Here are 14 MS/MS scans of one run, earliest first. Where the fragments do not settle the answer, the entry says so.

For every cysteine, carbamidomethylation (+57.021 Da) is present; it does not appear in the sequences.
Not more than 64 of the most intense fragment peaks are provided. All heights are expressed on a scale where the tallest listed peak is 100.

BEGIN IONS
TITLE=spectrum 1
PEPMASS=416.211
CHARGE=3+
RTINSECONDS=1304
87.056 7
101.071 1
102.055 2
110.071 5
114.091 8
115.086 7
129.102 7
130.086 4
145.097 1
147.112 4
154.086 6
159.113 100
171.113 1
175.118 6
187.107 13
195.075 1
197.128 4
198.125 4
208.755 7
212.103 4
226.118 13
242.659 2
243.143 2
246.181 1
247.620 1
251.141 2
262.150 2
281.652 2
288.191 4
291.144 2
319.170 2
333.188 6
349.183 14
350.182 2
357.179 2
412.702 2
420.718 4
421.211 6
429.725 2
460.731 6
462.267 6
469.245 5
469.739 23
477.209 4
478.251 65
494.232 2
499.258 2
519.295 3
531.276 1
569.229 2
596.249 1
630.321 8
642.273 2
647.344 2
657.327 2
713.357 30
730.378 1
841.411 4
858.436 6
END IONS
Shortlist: no confident match

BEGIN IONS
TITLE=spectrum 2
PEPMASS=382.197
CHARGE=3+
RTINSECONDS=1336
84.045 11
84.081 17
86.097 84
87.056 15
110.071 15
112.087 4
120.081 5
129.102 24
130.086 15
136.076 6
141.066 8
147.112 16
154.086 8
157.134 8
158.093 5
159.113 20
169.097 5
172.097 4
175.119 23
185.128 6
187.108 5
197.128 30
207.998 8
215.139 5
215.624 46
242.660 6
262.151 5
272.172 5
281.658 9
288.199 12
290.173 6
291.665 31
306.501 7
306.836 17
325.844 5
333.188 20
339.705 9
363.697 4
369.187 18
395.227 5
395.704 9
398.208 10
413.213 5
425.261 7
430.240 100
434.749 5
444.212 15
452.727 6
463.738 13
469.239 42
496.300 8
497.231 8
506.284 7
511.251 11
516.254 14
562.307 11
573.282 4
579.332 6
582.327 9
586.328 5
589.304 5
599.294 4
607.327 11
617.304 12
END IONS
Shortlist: no peptide assigned

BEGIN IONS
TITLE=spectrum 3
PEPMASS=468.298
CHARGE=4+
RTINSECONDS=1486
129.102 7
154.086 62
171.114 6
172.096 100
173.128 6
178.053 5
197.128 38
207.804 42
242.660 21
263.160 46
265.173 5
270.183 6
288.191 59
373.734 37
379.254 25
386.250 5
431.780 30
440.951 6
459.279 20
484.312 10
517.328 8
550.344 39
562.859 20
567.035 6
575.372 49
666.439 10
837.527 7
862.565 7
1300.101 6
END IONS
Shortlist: none found

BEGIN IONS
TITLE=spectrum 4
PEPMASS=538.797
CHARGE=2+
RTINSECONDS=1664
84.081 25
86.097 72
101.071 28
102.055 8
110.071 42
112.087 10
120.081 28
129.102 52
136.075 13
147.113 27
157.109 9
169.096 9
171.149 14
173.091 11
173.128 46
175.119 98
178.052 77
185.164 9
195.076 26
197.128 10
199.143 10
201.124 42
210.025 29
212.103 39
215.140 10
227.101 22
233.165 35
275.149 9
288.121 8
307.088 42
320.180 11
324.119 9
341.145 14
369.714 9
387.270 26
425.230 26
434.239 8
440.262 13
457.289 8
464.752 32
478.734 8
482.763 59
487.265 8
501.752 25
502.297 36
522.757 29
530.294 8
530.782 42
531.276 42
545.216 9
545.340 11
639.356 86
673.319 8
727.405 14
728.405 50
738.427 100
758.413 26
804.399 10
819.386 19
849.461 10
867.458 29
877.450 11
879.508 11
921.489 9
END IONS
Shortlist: unassigned

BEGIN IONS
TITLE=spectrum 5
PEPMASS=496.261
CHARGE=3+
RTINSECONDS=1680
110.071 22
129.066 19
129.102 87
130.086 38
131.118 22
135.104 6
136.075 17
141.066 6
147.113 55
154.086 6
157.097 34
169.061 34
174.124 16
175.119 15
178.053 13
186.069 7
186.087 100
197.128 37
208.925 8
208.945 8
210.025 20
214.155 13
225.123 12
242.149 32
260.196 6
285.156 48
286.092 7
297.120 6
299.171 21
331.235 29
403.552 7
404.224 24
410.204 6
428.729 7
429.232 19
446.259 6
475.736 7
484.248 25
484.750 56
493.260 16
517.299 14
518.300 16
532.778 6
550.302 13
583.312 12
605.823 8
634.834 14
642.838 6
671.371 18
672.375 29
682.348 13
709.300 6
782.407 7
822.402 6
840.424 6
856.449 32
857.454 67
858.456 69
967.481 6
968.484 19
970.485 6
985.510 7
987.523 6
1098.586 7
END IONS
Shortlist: no confident match

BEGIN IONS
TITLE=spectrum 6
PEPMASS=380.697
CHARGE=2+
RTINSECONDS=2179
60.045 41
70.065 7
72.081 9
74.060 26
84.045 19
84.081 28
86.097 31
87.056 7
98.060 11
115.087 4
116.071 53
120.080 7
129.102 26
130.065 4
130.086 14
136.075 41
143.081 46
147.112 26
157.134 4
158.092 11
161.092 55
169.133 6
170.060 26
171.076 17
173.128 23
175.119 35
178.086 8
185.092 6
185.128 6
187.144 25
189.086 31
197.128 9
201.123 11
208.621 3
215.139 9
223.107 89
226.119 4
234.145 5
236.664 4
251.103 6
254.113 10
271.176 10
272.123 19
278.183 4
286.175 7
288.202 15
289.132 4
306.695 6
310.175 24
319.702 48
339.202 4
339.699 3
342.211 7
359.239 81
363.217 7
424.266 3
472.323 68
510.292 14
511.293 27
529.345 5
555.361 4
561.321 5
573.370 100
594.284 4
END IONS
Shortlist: not identified

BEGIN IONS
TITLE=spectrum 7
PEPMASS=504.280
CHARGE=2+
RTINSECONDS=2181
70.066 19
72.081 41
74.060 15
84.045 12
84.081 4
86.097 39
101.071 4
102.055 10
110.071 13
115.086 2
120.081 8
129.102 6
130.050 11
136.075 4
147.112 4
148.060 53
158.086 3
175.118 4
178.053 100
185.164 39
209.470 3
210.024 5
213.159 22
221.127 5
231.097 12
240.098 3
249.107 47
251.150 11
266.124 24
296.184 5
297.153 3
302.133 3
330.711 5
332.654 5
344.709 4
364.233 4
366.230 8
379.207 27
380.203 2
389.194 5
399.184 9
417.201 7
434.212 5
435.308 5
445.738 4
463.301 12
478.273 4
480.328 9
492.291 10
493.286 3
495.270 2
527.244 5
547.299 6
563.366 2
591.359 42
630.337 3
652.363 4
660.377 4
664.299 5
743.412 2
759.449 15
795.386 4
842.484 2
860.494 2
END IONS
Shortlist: not identified

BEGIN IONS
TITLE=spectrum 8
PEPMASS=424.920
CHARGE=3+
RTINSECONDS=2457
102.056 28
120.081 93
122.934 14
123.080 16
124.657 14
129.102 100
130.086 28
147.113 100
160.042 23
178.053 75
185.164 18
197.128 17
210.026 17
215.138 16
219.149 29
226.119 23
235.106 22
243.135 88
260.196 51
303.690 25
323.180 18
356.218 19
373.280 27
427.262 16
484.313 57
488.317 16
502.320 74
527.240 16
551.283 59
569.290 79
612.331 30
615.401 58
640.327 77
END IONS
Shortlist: unidentified

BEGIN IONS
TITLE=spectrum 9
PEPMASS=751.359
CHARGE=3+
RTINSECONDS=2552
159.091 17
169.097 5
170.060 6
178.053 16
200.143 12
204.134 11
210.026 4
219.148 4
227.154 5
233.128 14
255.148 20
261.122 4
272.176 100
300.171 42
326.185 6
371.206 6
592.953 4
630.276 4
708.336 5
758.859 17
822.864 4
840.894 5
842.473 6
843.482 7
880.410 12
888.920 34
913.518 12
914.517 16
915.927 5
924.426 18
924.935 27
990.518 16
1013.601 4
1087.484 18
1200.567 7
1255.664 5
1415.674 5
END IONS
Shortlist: none found

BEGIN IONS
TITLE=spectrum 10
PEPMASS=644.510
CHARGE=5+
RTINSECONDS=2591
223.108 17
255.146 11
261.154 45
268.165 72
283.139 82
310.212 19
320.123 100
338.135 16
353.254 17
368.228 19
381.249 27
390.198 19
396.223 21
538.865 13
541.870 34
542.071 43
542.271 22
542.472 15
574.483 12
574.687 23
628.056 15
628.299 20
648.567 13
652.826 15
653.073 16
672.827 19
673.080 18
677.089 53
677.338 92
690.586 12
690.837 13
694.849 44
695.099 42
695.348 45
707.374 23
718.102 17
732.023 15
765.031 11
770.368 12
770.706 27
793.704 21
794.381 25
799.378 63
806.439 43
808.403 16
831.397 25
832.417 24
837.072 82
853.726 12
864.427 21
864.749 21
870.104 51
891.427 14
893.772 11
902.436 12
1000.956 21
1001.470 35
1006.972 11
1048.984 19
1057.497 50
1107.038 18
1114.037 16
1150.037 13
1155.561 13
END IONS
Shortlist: no reliable match

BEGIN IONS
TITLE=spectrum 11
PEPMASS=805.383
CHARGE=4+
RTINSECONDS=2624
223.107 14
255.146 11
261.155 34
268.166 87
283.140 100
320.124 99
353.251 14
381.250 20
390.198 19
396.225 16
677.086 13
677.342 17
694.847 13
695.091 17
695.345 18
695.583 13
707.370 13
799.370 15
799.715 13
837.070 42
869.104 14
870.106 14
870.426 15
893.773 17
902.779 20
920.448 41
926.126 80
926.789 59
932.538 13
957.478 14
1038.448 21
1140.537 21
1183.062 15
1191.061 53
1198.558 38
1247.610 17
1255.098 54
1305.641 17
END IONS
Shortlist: no reliable match

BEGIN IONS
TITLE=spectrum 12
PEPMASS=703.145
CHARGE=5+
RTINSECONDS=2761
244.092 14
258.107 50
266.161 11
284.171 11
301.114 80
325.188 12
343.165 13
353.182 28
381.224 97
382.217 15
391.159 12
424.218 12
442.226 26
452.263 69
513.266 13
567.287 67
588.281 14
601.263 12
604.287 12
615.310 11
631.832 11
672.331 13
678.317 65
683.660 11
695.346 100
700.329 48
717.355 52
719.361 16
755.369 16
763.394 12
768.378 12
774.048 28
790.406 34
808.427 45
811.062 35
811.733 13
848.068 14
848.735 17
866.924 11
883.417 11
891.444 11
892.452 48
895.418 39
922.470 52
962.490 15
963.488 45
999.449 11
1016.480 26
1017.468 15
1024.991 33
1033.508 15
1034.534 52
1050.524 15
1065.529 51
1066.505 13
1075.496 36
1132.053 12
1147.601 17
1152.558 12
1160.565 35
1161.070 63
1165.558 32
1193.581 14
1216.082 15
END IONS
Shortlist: unknown

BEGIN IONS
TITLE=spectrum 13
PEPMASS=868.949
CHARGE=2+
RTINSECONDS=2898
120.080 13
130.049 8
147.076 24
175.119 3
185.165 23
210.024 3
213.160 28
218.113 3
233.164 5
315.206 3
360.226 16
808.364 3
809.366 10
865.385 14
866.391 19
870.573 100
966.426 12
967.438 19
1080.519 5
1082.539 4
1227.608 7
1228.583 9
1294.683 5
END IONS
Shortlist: no confident match

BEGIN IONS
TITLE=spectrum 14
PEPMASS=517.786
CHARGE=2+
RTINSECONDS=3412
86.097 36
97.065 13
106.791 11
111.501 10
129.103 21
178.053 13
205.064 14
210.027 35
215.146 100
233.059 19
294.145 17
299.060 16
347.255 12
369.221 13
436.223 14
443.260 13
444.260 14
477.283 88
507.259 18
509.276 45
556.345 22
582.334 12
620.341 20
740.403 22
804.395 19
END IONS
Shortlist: unknown

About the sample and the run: Sample species: Amycolatopsis mediterranei S699. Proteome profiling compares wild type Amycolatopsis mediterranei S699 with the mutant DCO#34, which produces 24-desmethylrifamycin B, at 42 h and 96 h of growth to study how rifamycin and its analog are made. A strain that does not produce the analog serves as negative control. Cells lysed in SDS/DTT buffer with heat-freeze cycles and bead beating, acetone/TCA precipitation, trypsin digestion (in-solution or in-gel), nanoLC C18 reversed-phase with data-dependent MS/MS on an Orbitrap. Sample details: material: cells. Protein digestion was performed with trypsin. The instrument in this experiment was Q Exactive.